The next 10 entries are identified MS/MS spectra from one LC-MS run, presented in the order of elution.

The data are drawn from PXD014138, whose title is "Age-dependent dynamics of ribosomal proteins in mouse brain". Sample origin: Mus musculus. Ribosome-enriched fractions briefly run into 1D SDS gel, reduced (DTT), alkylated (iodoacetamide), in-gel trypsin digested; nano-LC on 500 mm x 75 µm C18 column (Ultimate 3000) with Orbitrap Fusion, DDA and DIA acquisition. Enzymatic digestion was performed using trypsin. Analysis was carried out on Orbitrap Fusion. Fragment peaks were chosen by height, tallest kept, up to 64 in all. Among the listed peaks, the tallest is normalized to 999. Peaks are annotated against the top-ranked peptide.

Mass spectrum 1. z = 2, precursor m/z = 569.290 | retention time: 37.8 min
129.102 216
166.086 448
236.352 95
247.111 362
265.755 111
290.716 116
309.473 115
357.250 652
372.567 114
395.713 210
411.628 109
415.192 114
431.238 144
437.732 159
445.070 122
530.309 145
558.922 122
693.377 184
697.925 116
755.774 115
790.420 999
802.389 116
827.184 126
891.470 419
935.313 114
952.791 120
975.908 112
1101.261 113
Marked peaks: y3 +QQR = 431.238 | y4 +V = 530.309 | y5 +Y = 693.377 | y6 +P = 790.420 | y6 2+ = 395.713 | y7 +T = 891.470 | b2 +VM[Oxidation] = 247.111 | y7-NH3 2+ = 437.732
Call: VM[Oxidation]TPYVQQR
Probability: 99%
Molecular formula: C49H80N14O15S
Cleavages seen: 5 of 8
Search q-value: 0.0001
Protein match: Membrane progesterone receptor epsilon (Paqr9, Q6TCG2)
Species: Mus musculus
Observed mass: 1136.565 Da

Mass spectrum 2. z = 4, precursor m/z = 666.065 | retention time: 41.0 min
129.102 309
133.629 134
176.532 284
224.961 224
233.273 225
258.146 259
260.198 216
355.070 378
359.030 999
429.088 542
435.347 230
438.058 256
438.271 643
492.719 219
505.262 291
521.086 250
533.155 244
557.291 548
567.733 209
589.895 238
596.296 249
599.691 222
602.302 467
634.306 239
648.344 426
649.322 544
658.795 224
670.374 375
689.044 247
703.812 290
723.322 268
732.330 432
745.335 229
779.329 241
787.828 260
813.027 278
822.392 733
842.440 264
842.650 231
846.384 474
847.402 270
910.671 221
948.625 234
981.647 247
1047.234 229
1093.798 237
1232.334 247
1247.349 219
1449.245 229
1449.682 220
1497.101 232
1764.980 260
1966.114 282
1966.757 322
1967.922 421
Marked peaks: y4 = 505.262 | y5 +E = 634.306 | y11 2+ = 703.812 | y12 2+ +G = 732.330 | y14 2+ +VE = 846.384 | b2 +KE = 258.146 | b5 +DIA = 557.291 | b6 +I = 670.374 | y1-H2O = 129.102 | y6-NH3 = 745.335 | y12-H2O 2+ = 723.322
Call: KEDIAINGEVEGKEEEEQETQEK
Probability: 90%
Molecular formula: C109H177N29O48
Cleavages seen: 8 of 22
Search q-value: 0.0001
Protein match: Neurofilament medium polypeptide (Nefm, P08553)
Species: Mus musculus
Observed mass: 2660.231 Da

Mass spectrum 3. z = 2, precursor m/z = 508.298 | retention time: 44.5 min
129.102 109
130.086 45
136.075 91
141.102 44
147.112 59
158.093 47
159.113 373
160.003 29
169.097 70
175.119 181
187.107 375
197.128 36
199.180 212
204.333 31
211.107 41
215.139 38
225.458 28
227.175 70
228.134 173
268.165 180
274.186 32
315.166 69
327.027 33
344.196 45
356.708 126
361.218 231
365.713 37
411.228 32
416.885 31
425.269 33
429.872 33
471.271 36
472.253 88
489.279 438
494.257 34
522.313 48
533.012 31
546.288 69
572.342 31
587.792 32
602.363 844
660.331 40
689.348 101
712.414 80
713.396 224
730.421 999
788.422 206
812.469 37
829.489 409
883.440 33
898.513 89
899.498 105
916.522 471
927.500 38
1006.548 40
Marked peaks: y1 +R = 175.119 | y2 +V = 274.186 | y3 +S = 361.218 | y4 +Q = 489.279 | y5 +L = 602.363 | y6 +Q = 730.421 | y6 2+ = 365.713 | y7 +V = 829.489 | y8 +S = 916.522 | b2 +VS = 187.107 | y1-NH3 = 158.093 | y3-NH3 = 344.196 | y4-H2O = 471.271 | y4-NH3 = 472.253 | y6-H2O = 712.414 | y6-NH3 = 713.396 | y6-H2O 2+ = 356.708 | y7-NH3 = 812.469 | y8-H2O = 898.513 | y8-NH3 = 899.498 | b2-H2O = 169.097 | b3-H2O = 268.165 | a2 = 159.113 | internal VQ = 228.134 | internal SVQ = 315.166
Call: VSVQLQSVR
Probability: 99%
Molecular formula: C43H78N14O14
Cleavages seen: 8 of 8
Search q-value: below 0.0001
Observed mass: 1014.581 Da

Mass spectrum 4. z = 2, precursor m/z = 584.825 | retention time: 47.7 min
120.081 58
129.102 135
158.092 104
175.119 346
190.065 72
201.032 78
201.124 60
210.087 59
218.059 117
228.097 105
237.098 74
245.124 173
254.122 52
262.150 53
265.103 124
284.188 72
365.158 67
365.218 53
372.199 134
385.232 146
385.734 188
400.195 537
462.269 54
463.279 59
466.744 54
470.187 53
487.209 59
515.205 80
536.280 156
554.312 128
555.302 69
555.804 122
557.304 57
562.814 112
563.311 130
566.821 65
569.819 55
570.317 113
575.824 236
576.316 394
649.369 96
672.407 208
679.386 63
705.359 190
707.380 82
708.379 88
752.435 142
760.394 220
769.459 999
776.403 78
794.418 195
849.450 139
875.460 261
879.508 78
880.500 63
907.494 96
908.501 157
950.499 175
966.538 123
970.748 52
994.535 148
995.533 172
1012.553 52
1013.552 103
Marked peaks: y1 +R = 175.119 | y2 +S = 262.150 | y10 = 1012.553 | b5 = 557.304 | b9 = 907.494 | b10 +S = 994.535 | y1-NH3 = 158.092 | y2-NH3 = 245.124 | y10-NH3 = 995.533 | a9 = 879.508 | a10 = 966.538 | parent-H2O 2+ = 575.824 | parent-NH3 2+ = 576.316
Call: RGETLPVPGSR
Probability: 90%
Molecular formula: C49H85N17O16
Cleavages seen: 4 of 10
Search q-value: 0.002
Protein match: Peroxisomal ATPase PEX6 (Pex6, Q99LC9)
Species: Mus musculus
Observed mass: 1167.635 Da

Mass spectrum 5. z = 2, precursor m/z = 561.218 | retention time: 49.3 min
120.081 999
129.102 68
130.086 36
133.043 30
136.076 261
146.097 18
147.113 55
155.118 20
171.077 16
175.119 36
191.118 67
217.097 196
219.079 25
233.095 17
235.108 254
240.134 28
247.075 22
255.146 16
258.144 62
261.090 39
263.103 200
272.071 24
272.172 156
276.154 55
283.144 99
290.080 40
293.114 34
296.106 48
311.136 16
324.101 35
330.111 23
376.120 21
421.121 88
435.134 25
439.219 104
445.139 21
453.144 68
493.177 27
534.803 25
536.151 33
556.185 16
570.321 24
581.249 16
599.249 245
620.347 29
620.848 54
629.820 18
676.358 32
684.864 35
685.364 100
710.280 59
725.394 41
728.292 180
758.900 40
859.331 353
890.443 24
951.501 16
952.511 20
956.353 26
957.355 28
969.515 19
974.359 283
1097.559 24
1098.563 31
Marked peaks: y1 +K = 147.113 | y2 +E = 276.154 | y3 +Y = 439.219 | y4 +C[Carbamidomethyl] = 599.249 | y5 +E = 728.292 | y6 +M = 859.331 | y7 +D = 974.359 | b2 +FD = 263.103 | y1-H2O = 129.102 | y1-NH3 = 130.086 | y2-H2O = 258.144 | y5-H2O = 710.280 | y7-H2O = 956.353 | a2 = 235.108 | internal DM-CO = 219.079 | internal ME-CO = 233.095 | internal DM = 247.075 | internal ME = 261.090 | internal EC[Carbamidomethyl]-H2O = 272.071 | internal EC[Carbamidomethyl] = 290.080 | internal YE = 293.114 | internal C[Carbamidomethyl]Y-CO = 296.106 | internal C[Carbamidomethyl]Y = 324.101 | internal MEC[Carbamidomethyl] = 421.121 | internal EC[Carbamidomethyl]Y-H2O = 435.134 | internal EC[Carbamidomethyl]Y = 453.144 | internal DMEC[Carbamidomethyl] = 536.151 | immonium F = 120.081 | immonium C(cam) = 133.043 | immonium Y = 136.076 | y7-H2O M+1 = 957.355
Call: FDMEC[Carbamidomethyl]YEK
Probability: 99%
Molecular formula: C48H68N10O17S2
Cleavages seen: 7 of 7
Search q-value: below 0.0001
Observed mass: 1120.421 Da

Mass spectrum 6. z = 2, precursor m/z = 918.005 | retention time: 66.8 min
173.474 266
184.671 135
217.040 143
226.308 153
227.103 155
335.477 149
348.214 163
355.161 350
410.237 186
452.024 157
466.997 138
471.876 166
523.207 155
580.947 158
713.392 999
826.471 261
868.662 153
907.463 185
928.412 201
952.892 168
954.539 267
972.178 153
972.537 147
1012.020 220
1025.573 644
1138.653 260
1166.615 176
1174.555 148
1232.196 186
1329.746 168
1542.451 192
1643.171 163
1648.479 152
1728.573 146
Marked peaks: y7 = 713.392 | y8 +L = 826.471 | y9 +Q = 954.539 | y10 +A = 1025.573 | y11 +L = 1138.653 | internal PEQ = 355.161 | internal AQLP = 410.237
Call: ALASPEQLAQLPSSGLPR
Probability: 90%
Molecular formula: C80H135N23O26
Cleavages seen: 5 of 17
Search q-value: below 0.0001
Protein match: TSC22 domain family protein 4 (Tsc22d4, Q9EQN3)
Species: Mus musculus
Observed mass: 1833.995 Da

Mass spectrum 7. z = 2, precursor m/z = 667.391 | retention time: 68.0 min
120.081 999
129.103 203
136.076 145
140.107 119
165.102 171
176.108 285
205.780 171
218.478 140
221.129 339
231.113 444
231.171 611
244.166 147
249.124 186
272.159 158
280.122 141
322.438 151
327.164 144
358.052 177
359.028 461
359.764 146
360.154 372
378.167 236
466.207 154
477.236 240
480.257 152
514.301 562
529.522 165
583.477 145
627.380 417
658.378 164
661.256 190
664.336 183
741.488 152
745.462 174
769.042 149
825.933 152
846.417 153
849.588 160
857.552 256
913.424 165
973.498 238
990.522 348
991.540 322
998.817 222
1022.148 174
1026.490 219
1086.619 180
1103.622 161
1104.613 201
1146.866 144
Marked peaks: y2 +LV = 231.171 | y8 = 857.552 | b2 +FT = 249.124 | b3 +E = 378.167 | b4 +V = 477.236 | b9 = 990.522 | b10 +L = 1103.622 | b2-H2O = 231.113 | b3-H2O = 360.154 | b9-NH3 = 973.498 | a2 = 221.129 | immonium F = 120.081
Call: FTEVLKTNGLLV
Probability: 90%
Molecular formula: C62H104N14O18
Cleavages seen: 5 of 11
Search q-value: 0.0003
Observed mass: 1332.767 Da

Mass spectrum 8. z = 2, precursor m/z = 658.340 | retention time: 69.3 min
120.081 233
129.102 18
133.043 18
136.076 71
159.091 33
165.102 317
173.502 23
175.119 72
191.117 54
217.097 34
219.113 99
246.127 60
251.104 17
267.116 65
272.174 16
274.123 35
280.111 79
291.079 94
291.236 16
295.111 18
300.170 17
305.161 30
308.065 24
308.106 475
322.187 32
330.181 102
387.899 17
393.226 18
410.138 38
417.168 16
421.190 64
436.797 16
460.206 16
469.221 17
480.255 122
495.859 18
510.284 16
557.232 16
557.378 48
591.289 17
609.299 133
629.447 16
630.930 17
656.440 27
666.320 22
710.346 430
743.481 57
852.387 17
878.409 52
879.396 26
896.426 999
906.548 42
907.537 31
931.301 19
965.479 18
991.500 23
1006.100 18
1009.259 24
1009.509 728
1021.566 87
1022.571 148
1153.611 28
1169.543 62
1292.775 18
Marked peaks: y1 +R = 175.119 | y5 = 557.378 | y6 +V = 656.440 | y7 +S = 743.481 | y8 +Y = 906.548 | y9 +D = 1021.566 | b2 +YM = 295.111 | b3 +D = 410.138 | a2 = 267.116 | immonium Y = 136.076
Call: YMDYSVGVLLR
Probability: 90%
Molecular formula: C60H94N14O17S
Cleavages seen: 6 of 10
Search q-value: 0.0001
Protein match: Glutamate receptor ionotropic, delta-2 (Grid2, Q61625)
Species: Mus musculus
Observed mass: 1314.665 Da
Further peaks fit a co-eluting peptide: FC[Carbamidomethyl]IWTESAFR, charge 2, m/z 658.81; its peaks: b2 = 308.106 | y2 = 322.187 | y3 = 393.226 | b3 = 421.190 | y4 = 480.255 | y5 = 609.299 | y6 = 710.346 | y7 = 896.426 | y8 = 1009.509 | y9 = 1169.543

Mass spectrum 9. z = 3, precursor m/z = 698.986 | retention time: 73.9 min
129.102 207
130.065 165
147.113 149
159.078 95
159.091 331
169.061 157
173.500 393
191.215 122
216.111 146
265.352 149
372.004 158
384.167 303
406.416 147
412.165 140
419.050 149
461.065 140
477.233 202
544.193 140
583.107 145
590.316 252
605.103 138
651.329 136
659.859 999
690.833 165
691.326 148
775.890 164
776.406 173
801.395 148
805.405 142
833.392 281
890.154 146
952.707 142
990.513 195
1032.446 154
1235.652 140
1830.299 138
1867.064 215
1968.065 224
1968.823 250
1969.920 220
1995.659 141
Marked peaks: y1 +K = 147.113 | y5 = 477.233 | y6 +L = 590.316 | y12 2+ = 690.833 | y14 2+ +AV = 775.890 | y15 2+ +D = 833.392 | y1-H2O = 129.102 | y15-CH4SO 2+ = 801.395 | b2-H2O = 169.061 | b4-H2O = 412.165 | a2 = 159.078 | immonium W = 159.091
Call: EGGWDAVM[Oxidation]DWKDVLSGGEK
Probability: 90%
Molecular formula: C91H135N23O32S
Cleavages seen: 6 of 18
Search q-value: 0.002
Protein match: ATP-binding cassette sub-family D member 2 (Abcd2, Q61285)
Species: Mus musculus
Observed mass: 2093.936 Da

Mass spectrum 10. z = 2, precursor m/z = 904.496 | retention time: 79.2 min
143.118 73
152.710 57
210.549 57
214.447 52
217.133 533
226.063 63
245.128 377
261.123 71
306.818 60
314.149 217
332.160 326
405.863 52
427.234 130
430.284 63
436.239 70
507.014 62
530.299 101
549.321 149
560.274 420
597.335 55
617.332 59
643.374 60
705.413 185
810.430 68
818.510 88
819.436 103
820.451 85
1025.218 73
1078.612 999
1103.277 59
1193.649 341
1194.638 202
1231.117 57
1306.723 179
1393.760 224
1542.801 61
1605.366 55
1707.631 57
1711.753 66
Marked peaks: y4 = 436.239 | y5 +I = 549.321 | y7 +GV = 705.413 | y8 +L = 818.510 | y10 +PY = 1078.612 | y11 +D = 1193.649 | y11 2+ = 597.335 | y12 +I = 1306.723 | y13 +S = 1393.760 | y15 2+ +PF = 819.436 | y15-H2O 2+ = 810.430 | b15-H2O = 1542.801 | a2 = 143.118 | internal PF-CO = 217.133 | internal PF = 245.128 | internal PY = 261.123 | internal PFS-H2O = 314.149 | internal PFS = 332.160 | internal PYLGV = 530.299 | internal PFSID = 560.274
Call: AVPFSIDPYLGVISTTK
Probability: 99%
Molecular formula: C85H134N18O25
Cleavages seen: 9 of 16
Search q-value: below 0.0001
Protein match: Protocadherin Fat 2 (Fat2, Q5F226)
Species: Mus musculus
Observed mass: 1806.977 Da